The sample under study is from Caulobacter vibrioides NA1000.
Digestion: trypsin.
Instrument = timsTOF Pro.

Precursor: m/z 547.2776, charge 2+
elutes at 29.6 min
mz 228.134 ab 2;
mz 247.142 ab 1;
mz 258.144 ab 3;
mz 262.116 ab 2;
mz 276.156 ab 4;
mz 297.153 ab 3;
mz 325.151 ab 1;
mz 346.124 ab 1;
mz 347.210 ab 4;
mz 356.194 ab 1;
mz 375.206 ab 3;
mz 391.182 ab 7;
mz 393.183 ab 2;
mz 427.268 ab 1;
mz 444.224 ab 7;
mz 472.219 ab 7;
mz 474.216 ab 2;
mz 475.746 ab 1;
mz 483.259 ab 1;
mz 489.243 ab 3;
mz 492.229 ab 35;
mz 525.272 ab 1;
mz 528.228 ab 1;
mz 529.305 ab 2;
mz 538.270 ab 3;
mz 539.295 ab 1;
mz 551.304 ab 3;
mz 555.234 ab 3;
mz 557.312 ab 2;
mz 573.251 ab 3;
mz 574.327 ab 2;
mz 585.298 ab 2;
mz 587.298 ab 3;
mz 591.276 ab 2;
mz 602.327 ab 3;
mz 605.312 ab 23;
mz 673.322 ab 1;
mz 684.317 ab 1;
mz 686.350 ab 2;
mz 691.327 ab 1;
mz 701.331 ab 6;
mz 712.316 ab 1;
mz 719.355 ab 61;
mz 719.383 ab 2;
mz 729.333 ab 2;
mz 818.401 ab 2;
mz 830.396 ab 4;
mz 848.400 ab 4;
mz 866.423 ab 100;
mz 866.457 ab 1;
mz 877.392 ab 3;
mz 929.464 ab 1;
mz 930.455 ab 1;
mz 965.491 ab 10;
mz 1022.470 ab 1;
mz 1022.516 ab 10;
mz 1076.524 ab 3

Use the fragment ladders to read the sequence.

The precursor is at m/z 547.2776, its charge is 2+, and its neutral mass is 1092.541 Da.

y ladder as read from the C-terminus, with water plus a proton (19.018) as the base:
y2 276.156: +257.138 = perhaps E + K, or R + T (order unknown)
y3 391.182: +115.026 = D
y4 492.229: +101.047 = T
y5 605.312: +113.083 = L/I
y6 719.355: +114.043 = N
y7 866.423: +147.068 = F
y8 965.491: +99.068 = V
y9 1022.516: +57.025 = G
Delta (MH+ - last y): 71.03 = A

Take a proton (1.007) as the start and read the b series from the N-terminus:
b? 228.134: +227.127 = perhaps A + R, or L/I + N, or Q + V (order unknown)
b? 375.206: +147.072 = F
b? 489.243: +114.037 = N
b? 602.327: +113.084 = L/I
b? 818.401: +216.074 = perhaps D + T, or E + S (order unknown)
MH+ - H2O - last b ion: 257.14 = perhaps A + W, or E + K, or R + T (order unknown)

These singly charged ions give only part of the sequence: AGVFNLTD(257.138 Da). Any L could be I.

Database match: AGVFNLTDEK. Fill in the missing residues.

257.138: EK, 257.138 by calculation
The peptide's calculated mass is 1092.545 Da.

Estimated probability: 0.99
Peak annotations:
866.423,y7
719.355,y6
492.229,y4
605.312,y5
1022.516,y9
965.491,y8
472.219,b5-NH3
391.182,y3
276.156,y2
258.144,y2-H2O
375.206,b4
602.327,b6
538.270,precursor-H2O++
489.243,b5
587.298,y5-H2O
686.350,b7-NH3
585.298,b6-NH3
474.216,y4-H2O
262.116,int FN
228.134,b3
818.401,b8
247.142,int VF
346.124,int TDE